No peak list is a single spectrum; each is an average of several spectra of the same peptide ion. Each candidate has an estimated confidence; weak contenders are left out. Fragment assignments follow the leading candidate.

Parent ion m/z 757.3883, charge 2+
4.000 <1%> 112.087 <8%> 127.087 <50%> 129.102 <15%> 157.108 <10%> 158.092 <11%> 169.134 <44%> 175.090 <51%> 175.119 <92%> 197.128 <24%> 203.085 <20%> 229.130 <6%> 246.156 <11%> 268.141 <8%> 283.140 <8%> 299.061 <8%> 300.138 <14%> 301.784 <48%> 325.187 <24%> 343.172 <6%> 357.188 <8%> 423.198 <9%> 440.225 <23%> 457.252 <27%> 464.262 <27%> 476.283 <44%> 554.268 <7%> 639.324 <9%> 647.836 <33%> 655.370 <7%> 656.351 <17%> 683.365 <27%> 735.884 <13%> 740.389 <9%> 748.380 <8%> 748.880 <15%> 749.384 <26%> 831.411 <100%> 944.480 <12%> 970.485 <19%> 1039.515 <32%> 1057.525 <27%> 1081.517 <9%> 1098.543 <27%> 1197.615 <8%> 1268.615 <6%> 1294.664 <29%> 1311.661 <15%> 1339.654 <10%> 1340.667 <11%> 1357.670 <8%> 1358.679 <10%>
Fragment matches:
175.12,y1
246.16,y2
457.25,y4
831.41,y7
656.35,y11^2
203.09,b2
300.14,b3
683.37,b6
1057.53,b9
1268.62,b11
1339.65,b12
157.11,y1-H2O
158.09,y1-NH3
229.13,y2-NH3
343.17,y3-NH3
440.23,y4-NH3
554.27,y5-NH3
970.49,y8-NH3
1098.54,y9-NH3
1197.62,y10-NH3
1294.66,y11-NH3
647.84,y11-NH3^2
1039.52,b9-H2O
175.09,a2
655.37,a6
1311.66,a12
748.38,precursor-H2O^2
748.88,precursor-NH3^2
169.13,int PV-CO
197.13,int PV
283.14,int PNA
325.19,int PVQ
112.09,imm R-NH3
749.38,precursor-NH3^2 M+1
1340.67,b12 M+1
ID: AMPVQRPYNPNAR, very strong
PTMs: none | Formula: C65H104N22O18S | Calculated mass: 1512.7620 Da | Matched intensity: 74% | Bond coverage: 6 of 12 | Taxon: Escherichia coli | Residues the ladder does not order: A1-M2, V4-R6, P7-N9, P10-N11

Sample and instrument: This sample is of Escherichia coli origin. The method of fragmentation was HCD.